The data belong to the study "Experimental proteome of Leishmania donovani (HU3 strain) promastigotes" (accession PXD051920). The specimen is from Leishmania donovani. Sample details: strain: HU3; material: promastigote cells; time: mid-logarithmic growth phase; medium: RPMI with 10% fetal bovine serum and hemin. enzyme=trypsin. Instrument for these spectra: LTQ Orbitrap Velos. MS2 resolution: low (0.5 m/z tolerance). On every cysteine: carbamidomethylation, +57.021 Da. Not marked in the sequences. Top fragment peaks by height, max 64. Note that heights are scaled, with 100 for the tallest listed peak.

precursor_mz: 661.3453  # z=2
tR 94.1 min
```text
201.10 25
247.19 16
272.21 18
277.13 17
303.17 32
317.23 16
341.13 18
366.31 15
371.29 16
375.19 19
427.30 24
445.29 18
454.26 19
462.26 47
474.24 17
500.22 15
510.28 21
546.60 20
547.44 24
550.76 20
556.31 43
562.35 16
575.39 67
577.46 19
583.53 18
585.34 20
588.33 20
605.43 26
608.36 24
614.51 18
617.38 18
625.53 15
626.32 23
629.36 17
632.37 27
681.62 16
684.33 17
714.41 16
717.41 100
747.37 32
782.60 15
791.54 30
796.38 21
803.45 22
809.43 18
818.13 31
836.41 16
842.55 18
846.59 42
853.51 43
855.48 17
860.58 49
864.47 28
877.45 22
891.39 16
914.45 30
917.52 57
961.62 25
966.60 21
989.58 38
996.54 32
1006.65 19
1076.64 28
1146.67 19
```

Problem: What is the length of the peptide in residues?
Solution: A total of 12 residues.

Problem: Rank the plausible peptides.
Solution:
1) LYQAEAALESAR: 0.99

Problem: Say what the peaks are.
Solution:
* 277.13 = b2
* 445.29 = y4-NH3
* 462.26 = y4
* 575.39 = y5
* 577.46 = a5
* 588.33 = b5-NH3
* 605.43 = b5
* 629.36 = y6-NH3
* 717.41 = y7
* 747.37 = b7
* 842.55 = b8-H2O
* 846.59 = y8
* 860.58 = b8
* 917.52 = y9
* 961.62 = a9
* 989.58 = b9
* 1076.64 = b10

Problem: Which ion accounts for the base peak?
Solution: The signal at m/z 717.41 is annotated y7: the last 7 residues (AALESAR), charge 1+.